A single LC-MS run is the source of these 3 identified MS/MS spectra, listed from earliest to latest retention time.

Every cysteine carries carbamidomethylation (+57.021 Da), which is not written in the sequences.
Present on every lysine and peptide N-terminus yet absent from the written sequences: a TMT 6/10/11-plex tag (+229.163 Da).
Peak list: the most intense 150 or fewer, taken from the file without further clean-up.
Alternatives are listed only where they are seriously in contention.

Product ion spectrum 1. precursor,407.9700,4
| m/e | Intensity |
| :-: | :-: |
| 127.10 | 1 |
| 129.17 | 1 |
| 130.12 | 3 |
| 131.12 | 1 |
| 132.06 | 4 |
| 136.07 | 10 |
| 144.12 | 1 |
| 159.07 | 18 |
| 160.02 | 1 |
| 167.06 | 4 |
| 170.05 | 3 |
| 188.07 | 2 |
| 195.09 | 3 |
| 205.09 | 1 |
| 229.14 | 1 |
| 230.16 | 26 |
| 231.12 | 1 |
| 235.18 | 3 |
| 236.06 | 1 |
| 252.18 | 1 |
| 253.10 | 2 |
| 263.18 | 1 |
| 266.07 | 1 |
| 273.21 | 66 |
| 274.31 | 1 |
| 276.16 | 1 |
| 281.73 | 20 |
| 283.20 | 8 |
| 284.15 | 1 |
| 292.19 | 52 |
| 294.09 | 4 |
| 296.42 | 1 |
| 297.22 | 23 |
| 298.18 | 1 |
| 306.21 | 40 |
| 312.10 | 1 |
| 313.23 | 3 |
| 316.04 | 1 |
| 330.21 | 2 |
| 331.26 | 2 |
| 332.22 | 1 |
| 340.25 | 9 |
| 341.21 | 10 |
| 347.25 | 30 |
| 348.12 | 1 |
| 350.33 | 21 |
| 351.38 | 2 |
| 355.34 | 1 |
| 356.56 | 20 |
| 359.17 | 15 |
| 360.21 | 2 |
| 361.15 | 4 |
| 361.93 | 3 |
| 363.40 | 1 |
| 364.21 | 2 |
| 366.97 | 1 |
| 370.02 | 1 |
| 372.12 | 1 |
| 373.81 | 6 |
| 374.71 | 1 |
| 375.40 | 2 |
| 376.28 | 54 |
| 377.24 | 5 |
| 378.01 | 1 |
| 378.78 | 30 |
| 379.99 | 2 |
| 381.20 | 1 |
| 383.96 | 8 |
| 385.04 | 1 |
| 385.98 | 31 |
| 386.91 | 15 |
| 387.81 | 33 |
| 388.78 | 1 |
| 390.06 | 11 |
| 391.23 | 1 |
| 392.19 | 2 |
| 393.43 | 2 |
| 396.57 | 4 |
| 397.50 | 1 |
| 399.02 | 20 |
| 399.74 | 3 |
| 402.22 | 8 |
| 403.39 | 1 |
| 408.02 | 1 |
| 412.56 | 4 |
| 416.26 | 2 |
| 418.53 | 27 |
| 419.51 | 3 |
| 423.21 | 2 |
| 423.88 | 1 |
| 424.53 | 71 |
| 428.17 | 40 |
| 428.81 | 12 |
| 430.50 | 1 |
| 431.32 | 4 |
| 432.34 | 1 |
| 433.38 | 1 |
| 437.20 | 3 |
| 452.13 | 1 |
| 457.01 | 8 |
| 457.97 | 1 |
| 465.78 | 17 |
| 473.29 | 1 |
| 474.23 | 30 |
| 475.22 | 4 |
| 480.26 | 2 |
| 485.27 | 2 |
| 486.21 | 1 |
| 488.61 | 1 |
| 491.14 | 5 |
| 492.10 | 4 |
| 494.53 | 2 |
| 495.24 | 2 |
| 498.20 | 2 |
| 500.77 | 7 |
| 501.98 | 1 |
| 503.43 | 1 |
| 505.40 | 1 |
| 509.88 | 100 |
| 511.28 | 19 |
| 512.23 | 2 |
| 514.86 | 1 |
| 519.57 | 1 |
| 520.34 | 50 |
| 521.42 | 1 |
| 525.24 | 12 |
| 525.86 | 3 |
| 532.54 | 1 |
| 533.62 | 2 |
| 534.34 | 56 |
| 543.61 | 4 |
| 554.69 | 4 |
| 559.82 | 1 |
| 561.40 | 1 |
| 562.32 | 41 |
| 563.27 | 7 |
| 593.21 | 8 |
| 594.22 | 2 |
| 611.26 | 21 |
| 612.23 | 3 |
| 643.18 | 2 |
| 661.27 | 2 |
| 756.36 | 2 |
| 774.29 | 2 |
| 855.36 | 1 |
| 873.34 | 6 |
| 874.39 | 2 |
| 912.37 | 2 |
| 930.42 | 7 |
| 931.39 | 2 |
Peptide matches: {"EDHYVGHWK": "99%"}
Annotated peaks:
| m/z | ion |
|---|---|
| 136.07 | Imm-Y |
| 159.07 | Imm-W |
| 281.73 | y2(2+) |
| 306.21 | b3(2+) |
| 340.25 | y6(3+) |
| 350.33 | y3(2+) |
| 356.56 | b7(3+) |
| 359.17 | b1 |
| 360.21 | b1 iso1 |
| 376.28 | y1 |
| 377.24 | y1 iso1 |
| 378.78 | y4(2+) or b4-H2O(2+) |
| 385.98 | y7(3+) |
| 387.81 | b4(2+) |
| 424.53 | y8(3+) |
| 428.17 | y5(2+) |
| 437.20 | b5(2+) |
| 465.78 | b6(2+) |
| 474.23 | b2 |
| 475.22 | b2 iso1 |
| 509.88 | y6(2+) |
| 525.24 | b7-H2O(2+) |
| 534.34 | b7(2+) |
| 562.32 | y2 |
| 563.27 | y2 iso1 |
| 593.21 | b3-H2O |
| 594.22 | b3-H2O iso1 |
| 611.26 | b3 |
| 612.23 | b3 iso1 |
| 774.29 | b4 |
| 873.34 | b5 |
| 874.39 | b5 iso1 |
| 930.42 | b6 |
| 931.39 | b6 iso1 |

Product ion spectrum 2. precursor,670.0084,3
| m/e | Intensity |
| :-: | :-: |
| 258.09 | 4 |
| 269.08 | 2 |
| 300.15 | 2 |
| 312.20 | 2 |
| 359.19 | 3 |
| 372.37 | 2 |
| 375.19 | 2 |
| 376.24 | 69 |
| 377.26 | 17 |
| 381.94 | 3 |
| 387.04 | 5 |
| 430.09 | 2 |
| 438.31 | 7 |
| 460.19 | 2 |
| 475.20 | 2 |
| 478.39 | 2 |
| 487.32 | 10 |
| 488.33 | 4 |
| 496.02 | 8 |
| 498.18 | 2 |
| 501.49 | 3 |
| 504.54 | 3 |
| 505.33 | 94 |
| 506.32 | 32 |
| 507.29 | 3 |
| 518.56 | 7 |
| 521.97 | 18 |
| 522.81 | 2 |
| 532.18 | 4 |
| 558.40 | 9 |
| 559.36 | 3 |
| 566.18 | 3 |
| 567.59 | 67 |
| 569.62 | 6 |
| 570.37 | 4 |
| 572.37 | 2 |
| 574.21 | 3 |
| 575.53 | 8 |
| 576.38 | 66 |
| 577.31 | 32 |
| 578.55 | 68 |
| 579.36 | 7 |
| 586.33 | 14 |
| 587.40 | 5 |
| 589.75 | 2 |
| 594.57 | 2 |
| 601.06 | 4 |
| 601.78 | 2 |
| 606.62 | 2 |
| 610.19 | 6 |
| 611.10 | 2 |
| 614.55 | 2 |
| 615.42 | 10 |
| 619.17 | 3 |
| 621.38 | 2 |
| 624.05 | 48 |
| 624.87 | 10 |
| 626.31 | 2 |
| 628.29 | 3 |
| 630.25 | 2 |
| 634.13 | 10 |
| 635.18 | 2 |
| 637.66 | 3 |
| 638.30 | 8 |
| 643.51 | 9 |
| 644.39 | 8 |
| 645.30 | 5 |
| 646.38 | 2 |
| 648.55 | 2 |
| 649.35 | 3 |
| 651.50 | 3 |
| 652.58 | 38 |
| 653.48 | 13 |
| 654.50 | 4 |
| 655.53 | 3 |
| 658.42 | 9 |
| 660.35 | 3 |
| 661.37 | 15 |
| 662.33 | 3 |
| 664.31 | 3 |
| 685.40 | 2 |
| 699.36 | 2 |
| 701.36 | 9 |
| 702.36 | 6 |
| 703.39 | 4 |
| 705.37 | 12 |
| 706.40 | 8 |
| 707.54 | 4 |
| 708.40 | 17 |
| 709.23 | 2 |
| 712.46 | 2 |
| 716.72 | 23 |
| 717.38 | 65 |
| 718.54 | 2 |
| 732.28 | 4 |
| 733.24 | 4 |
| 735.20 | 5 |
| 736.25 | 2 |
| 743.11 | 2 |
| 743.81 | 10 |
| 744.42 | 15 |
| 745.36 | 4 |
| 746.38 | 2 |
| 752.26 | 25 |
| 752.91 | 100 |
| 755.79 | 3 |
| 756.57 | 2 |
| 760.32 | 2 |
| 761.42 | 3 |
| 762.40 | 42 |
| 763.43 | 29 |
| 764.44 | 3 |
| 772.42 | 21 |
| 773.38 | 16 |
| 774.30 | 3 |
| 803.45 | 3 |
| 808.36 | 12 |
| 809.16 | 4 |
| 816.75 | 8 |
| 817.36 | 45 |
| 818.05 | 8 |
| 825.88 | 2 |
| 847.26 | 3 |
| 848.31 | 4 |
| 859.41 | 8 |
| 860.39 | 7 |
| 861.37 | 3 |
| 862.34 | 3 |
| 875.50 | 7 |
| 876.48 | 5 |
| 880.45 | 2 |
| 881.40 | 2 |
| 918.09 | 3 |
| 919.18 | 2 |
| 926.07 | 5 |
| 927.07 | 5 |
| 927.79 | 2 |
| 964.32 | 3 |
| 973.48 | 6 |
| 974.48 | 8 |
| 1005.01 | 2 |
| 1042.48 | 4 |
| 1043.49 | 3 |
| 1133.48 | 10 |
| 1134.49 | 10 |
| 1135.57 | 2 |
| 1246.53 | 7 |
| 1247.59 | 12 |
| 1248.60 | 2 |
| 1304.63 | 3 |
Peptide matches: {"EQVDASNCLGEAEK": "99%"}
Annotated peaks:
| m/z | ion |
|---|---|
| 359.19 | b1 |
| 376.24 | y1 |
| 377.26 | y1 iso1 |
| 505.33 | y2 |
| 506.32 | y2 iso1 |
| 567.59 | b8(2+) |
| 575.53 | y8(2+) |
| 576.38 | y3 |
| 577.31 | y3 iso1 |
| 586.33 | b3 |
| 587.40 | b3 iso1 |
| 624.05 | b9(2+) |
| 643.51 | b10-H2O(2+) |
| 652.58 | b10(2+) |
| 701.36 | b4 |
| 705.37 | y4 |
| 716.72 | b11(2+) |
| 744.42 | y5-H2O or a5 |
| 761.42 | y12(2+) |
| 762.40 | y5 |
| 772.42 | b5 |
| 817.36 | b13(2+) |
| 859.41 | b6 |
| 875.50 | y6 |
| 876.48 | y6 iso1 |
| 973.48 | b7 |
| 1133.48 | b8 |
| 1246.53 | b9 |

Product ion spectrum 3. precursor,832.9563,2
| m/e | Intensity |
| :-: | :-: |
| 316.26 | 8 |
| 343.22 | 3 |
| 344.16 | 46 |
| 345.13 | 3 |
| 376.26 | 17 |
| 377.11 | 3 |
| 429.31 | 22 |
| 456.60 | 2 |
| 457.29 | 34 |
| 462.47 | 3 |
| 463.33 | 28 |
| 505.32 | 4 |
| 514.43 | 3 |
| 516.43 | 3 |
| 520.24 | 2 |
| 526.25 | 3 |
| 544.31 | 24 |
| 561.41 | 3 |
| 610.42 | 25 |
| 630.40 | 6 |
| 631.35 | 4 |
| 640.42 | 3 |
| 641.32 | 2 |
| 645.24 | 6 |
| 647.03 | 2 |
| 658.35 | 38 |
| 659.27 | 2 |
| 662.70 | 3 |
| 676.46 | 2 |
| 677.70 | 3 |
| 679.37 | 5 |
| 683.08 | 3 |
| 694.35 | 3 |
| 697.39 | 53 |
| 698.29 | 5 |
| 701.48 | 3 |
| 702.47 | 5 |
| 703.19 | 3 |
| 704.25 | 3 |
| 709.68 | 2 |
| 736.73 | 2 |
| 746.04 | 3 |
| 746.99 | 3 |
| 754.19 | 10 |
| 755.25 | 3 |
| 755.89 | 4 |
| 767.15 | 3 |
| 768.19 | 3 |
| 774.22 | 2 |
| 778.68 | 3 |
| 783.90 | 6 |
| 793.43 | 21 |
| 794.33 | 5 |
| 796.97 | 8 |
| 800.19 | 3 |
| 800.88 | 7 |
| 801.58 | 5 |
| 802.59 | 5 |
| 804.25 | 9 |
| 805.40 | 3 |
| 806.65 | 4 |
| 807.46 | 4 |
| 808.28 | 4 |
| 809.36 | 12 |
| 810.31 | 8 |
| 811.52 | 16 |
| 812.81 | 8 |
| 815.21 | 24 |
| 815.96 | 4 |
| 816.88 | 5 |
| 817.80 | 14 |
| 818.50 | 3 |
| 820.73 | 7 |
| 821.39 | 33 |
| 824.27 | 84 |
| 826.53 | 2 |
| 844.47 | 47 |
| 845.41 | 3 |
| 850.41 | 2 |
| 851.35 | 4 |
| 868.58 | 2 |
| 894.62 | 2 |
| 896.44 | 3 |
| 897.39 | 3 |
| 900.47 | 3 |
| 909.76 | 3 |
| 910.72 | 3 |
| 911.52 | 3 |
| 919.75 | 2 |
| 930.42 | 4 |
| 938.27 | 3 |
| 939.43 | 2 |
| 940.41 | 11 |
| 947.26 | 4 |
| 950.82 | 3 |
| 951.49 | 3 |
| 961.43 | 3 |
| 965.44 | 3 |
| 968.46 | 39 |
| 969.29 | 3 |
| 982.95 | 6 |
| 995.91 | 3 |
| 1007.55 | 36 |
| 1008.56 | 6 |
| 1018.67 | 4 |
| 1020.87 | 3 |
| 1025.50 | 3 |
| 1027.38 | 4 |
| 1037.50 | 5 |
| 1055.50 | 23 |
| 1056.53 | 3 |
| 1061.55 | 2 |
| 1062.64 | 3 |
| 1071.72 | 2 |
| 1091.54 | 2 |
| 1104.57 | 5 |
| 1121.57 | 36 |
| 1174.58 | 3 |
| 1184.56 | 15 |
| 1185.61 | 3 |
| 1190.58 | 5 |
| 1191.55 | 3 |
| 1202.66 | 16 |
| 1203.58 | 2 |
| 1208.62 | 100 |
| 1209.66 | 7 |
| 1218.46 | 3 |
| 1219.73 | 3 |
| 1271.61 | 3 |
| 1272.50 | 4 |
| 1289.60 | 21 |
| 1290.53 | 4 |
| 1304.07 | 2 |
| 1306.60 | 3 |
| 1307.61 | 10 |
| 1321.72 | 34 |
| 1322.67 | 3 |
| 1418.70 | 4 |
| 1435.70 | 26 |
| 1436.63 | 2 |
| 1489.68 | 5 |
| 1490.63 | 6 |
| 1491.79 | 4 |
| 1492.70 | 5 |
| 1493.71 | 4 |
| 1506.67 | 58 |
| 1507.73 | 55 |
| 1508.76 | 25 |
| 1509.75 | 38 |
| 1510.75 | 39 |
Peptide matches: {"NISNYFSFSK": "99%"}
Annotated peaks:
| m/z | ion |
|---|---|
| 316.26 | a1 |
| 344.16 | b1 |
| 376.26 | y1 |
| 377.11 | y1 iso1 |
| 429.31 | a2 |
| 457.29 | b2 |
| 463.33 | y2 |
| 526.25 | b3-H2O |
| 544.31 | b3 |
| 610.42 | y3 |
| 630.40 | a4 |
| 640.42 | b4-H2O |
| 658.35 | b4 |
| 659.27 | b4 iso1 |
| 679.37 | y4-H2O |
| 697.39 | y4 |
| 698.29 | y4 iso1 |
| 793.43 | a5 |
| 821.39 | b5 |
| 824.27 | precursor-H2O(2+) |
| 844.47 | y5 |
| 845.41 | y5 iso1 |
| 951.49 | b6-NH3 |
| 968.46 | b6 |
| 969.29 | b6 iso1 |
| 1007.55 | y6 |
| 1008.56 | y6 iso1 |
| 1037.50 | b7-H2O |
| 1055.50 | b7 |
| 1056.53 | b7 iso1 |
| 1104.57 | y7-NH3 |
| 1121.57 | y7 |
| 1184.56 | b8-H2O |
| 1190.58 | y8-H2O |
| 1202.66 | b8 |
| 1203.58 | b8 iso1 |
| 1208.62 | y8 |
| 1209.66 | y8 iso1 |
| 1271.61 | b9-H2O |
| 1289.60 | b9 |
| 1290.53 | b9 iso1 |
| 1321.72 | y9 |
| 1322.67 | y9 iso1 |

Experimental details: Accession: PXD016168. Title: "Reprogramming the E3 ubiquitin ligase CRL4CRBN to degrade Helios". Taxonomy: Homo sapiens. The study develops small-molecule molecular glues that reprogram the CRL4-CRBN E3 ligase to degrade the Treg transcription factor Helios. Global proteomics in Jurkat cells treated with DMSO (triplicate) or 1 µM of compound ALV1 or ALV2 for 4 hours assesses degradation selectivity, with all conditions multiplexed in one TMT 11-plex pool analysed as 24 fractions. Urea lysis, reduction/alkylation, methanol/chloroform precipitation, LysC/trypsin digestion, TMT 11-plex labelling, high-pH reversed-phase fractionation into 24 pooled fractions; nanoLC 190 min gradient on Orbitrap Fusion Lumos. Sample details: run type: fraction series; strain: Jurkat; material: cells; health: T-cell acute lymphoblastic leukemia cell line; time: 4 hours; tmt channels: vehicle (DMSO) x3, ALV1 1 µM, ALV2 1 µM; fraction: 2. Proteins were cut into peptides with trypsin. Instrument and fragmentation method: Orbitrap Fusion Lumos, CID. Low-resolution MS/MS; allow 0.5 m/z on fragment masses.